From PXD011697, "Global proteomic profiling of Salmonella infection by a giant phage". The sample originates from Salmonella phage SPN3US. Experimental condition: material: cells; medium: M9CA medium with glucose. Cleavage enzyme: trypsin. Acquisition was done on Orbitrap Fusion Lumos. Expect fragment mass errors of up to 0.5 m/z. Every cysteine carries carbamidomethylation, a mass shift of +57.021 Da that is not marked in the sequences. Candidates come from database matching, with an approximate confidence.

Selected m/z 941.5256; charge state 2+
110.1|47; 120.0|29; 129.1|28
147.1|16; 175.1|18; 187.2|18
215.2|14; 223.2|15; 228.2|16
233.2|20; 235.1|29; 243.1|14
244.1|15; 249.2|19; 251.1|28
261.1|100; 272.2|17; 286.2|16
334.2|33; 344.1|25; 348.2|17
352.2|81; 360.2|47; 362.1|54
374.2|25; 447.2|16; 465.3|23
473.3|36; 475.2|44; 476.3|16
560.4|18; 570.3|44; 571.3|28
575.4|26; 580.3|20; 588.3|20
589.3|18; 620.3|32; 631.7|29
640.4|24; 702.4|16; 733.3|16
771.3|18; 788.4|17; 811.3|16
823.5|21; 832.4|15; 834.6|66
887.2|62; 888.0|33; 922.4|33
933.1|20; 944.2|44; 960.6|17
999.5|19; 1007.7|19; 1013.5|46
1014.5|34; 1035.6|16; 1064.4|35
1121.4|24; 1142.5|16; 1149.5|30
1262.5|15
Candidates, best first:
- ITHLDQDVLNIFLVNK (near certain, 99%)
PTMs: none
Monoisotopic mass: 1881.0360 Da
Precursor mass error: +0.3 ppm
Intensity explained: 45%
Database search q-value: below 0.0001
Observed mass: 1881.037 Da
Order not shown by the fragments: I1-T2, Q6-D7
Fragment assignments:
261.1: y2
352.2: b3
834.6: y14(2+)
360.2: y3
110.1: imm H
473.3: y4
922.4: b8
334.2: b3-H2O
620.3: y5
1149.5: b10
120.0: imm F
129.1: y1-H2O
575.4: b10(2+)
465.3: b4
823.5: b7
580.3: b5
187.2: a2
960.6: y8
733.3: y6
1035.6: b9
147.1: y1
447.2: b4-H2O
244.1: y2-NH3
1262.5: b11
243.1: y2-H2O
215.2: b2